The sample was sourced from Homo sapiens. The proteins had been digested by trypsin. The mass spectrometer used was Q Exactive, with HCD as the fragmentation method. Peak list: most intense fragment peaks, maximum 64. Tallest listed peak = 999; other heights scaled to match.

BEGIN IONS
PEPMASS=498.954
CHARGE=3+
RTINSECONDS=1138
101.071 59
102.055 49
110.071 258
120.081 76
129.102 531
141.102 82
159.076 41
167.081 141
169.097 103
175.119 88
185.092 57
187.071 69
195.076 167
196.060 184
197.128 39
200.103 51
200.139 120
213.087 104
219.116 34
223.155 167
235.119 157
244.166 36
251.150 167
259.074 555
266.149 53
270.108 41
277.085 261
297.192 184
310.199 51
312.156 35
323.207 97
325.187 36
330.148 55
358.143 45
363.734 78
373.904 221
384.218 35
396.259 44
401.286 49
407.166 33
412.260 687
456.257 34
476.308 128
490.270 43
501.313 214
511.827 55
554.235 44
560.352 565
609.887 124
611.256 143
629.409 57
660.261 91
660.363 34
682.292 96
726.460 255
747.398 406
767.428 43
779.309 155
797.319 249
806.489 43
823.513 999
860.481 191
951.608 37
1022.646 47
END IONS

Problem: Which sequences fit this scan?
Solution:
1) EM(ox)VPAKPPKGLVGR (high)

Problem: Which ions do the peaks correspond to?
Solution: 102.055 -> a1 | 141.102 -> internal PA-CO | 169.097 -> internal PA | 175.119 -> y1 | 197.128 -> internal VP | 200.139 -> internal AK | 213.087 -> b2-CH4SO | 259.074 -> b2-H2O | 277.085 -> b2 | 297.192 -> internal PAK | 312.156 -> b3-CH4SO | 323.207 -> internal KPP | 358.143 -> b3-H2O | 363.734 -> y7^2 | 373.904 -> y11^3 | 396.259 -> internal VPAK | 412.260 -> y8^2 | 476.308 -> y9^2 | 501.313 -> y5 | 511.827 -> y10^2 | 560.352 -> y11^2 | 609.887 -> y12^2 | 629.409 -> y6 | 726.460 -> y7 | 806.489 -> y8-NH3 | 823.513 -> y8 | 951.608 -> y9 | 1022.646 -> y10
Another precursor seems to contribute: HLSSGDLLR, 2+, precursor 499.28. Ions: 251.150 -> b2 | 401.286 -> y3 | 660.363 -> y6 | 747.398 -> y7 | 860.481 -> y8